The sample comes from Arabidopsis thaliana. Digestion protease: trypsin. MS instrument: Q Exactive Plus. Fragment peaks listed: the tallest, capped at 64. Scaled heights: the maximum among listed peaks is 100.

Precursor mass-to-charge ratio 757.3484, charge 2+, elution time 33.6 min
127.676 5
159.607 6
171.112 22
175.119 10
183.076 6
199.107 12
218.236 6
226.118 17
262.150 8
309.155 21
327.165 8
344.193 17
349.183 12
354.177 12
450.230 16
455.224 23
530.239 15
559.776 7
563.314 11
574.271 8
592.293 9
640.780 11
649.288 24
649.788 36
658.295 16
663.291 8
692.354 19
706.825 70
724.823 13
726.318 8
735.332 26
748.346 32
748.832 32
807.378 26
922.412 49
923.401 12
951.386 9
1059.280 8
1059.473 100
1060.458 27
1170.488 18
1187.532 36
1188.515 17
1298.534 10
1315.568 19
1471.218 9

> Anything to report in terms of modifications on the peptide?
No modification to report.

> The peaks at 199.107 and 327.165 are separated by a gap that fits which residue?
The separation is 128.058, consistent with glutamine (Q) at residue mass 128.059.

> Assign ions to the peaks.
175.119 y1 +R
262.150 y2 +S
349.183 y3 +S
450.230 y4 +T
563.314 y5 +L
692.354 y6 +E
807.378 y7 +D
922.412 y8 +D
1059.473 y9 +H
530.239 y9++
1187.532 y10 +Q
658.295 y11++ +Q
706.825 y12++ +P
199.107 b2 +TP
327.165 b3 +Q
455.224 b4 +Q
951.386 b8
1170.488 y10-NH3
649.288 y11-H2O++
649.788 y11-NH3++
309.155 b3-H2O
574.271 b5-H2O
171.112 a2
748.346 prec-H2O++
748.832 prec-NH3++
226.118 internal PQ
354.177 internal PQQ

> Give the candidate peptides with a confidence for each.
TPQQHDDELTSSR
Conf.: very high
Alternatives: -

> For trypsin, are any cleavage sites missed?
Count: 0.

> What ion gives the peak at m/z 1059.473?
That's y9 at m/z 1059.473, in other words the last 9 residues (HDDELTSSR), charge 1+.

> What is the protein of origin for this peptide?
Protein REDUCED CHLOROPLAST COVERAGE 1 (REC1, F4HS99), residues 513 to 525; number of other genes with the same peptide: 4.

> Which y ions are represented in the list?
y1, y2, y3, y4, y5, y6, y7, y8, y9, y10, y11 and y12.